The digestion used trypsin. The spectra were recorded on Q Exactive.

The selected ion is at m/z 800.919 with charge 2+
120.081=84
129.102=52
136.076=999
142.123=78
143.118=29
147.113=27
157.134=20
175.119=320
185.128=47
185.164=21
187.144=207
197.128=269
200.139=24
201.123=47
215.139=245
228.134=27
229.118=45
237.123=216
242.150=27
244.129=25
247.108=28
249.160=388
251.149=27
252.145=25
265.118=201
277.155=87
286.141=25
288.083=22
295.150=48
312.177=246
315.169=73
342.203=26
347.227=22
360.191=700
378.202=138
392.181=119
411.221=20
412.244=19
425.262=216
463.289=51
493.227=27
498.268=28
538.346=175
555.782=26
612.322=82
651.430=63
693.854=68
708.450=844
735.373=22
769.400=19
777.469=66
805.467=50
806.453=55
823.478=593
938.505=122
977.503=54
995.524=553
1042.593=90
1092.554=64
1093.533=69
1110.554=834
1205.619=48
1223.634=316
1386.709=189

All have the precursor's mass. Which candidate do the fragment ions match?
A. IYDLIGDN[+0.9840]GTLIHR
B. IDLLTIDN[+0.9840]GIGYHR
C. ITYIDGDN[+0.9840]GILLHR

Final answer: C, ITYIDGDN[+0.9840]GILLHR. Matched b and y ions by option: 6 for A, 4 for B and 19 for C.

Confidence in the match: very strong
Annotation: 136.076 immonium Y | 175.119 y1 | 187.144 a2 | 197.128 b2-H2O | 201.123 int. ID-CO | 215.139 b2 | 229.118 int. ID | 237.123 int. TY-CO | 247.108 int. TY-H2O | 249.160 int. YI-CO | 251.149 int. LH | 265.118 int. TY | 277.155 int. YI | 286.141 int. IDG | 288.083 int. DGD | 295.150 y2-NH3 | 312.177 y2 | 360.191 b3-H2O | 378.202 b3 | 392.181 int. YID | 412.244 y7++ | 425.262 y3 | 493.227 int. TYID | 498.268 y9++ | 538.346 y4 | 555.782 y10++ | 612.322 y11++ | 651.430 y5 | 693.854 y12++ | 708.450 y6 | 735.373 y13-H2O++ | 806.453 y7-NH3 | 823.478 y7 | 938.505 y8 | 995.524 y9 | 1093.533 y10-NH3 | 1110.554 y10 | 1205.619 y11-H2O | 1223.634 y11 | 1386.709 y12